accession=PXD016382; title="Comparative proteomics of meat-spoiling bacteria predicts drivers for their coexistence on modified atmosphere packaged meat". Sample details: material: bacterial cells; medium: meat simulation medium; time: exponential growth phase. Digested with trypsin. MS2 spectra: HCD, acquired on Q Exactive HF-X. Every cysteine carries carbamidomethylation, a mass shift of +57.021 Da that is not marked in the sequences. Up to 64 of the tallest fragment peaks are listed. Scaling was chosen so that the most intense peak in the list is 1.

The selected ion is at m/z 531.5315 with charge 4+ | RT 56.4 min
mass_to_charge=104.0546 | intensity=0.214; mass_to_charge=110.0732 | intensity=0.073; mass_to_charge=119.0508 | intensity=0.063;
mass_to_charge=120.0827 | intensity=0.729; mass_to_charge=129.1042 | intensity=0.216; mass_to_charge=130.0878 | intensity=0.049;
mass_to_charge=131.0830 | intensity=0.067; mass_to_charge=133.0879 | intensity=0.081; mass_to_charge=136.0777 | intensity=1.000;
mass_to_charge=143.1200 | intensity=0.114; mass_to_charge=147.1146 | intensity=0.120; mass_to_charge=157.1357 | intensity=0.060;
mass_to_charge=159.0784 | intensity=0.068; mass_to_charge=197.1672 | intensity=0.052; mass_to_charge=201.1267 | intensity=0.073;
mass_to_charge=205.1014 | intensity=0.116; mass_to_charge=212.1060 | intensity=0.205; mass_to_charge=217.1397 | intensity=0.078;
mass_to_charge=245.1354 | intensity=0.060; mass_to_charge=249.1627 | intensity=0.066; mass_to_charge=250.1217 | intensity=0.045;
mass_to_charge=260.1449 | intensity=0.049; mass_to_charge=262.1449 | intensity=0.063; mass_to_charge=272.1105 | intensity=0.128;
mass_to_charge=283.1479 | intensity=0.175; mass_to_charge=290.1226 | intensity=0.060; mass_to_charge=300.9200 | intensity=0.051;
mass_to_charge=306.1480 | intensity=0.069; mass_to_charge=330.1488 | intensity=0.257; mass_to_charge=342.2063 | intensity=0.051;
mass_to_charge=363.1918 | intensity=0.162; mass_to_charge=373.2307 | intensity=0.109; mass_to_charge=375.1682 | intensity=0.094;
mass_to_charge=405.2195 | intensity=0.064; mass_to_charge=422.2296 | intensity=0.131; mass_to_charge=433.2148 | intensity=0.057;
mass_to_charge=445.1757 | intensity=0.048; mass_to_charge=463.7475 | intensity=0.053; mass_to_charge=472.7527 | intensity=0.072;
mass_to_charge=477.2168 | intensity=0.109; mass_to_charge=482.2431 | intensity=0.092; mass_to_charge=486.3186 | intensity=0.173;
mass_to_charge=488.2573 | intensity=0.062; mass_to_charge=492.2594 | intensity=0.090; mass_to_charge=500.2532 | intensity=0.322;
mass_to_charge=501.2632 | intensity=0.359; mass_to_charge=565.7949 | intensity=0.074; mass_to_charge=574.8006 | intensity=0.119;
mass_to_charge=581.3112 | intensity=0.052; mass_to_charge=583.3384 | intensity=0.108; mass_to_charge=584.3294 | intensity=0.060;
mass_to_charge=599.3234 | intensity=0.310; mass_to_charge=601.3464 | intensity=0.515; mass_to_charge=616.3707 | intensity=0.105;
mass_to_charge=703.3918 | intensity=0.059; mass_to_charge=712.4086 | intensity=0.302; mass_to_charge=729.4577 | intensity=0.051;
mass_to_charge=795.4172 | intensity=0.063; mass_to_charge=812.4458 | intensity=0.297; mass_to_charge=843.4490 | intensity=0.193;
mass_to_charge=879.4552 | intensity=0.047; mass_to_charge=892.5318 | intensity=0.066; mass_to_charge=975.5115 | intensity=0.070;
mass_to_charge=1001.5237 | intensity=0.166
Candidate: KMLLDPNYFGTMLVHTDK, 0.99
Monoisotopic mass: 2122.0591 Da
Mass error: +17.8 ppm
Intensity explained: 81%
Backbone bonds with an ion: 15 of 17
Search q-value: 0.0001
Residues whose order the peaks leave open: K1-M2, P6-N7
Fragment assignments:
* 104.05 = Imm-M
* 110.07 = Imm-H
* 120.08 = Imm-F
* 129.10 = y1-H2O
* 130.09 = y1-NH3
* 131.08 = GT-CO internal
* 136.08 = Imm-Y
* 147.11 = y1
* 159.08 = GT internal
* 205.10 = FG internal
* 212.11 = PN internal
* 217.14 = ML-CO internal
* 245.14 = ML internal
* 260.14 = b2
* 262.14 = y2
* 272.11 = GTM-H2O internal
* 290.12 = GTM internal
* 306.15 = FGT internal
* 342.21 = LLD internal
* 363.19 = y3
* 373.23 = b3
* 375.17 = PNY internal
* 422.23 = y7++
* 463.75 = y8-H2O++
* 472.75 = y8++
* 482.24 = y4-H2O
* 486.32 = b4
* 488.26 = b8++
* 492.26 = y9-H2O++
* 500.25 = y4
* 501.26 = y9++
* 565.79 = y10-H2O++
* 574.80 = y10++
* 581.31 = y5-H2O
* 583.34 = b5-H2O
* 599.32 = y5
* 601.35 = b5
* 712.41 = y6
* 795.42 = b7-NH3
* 812.45 = b7
* 843.45 = y7
* 975.51 = b8
* 1001.52 = y9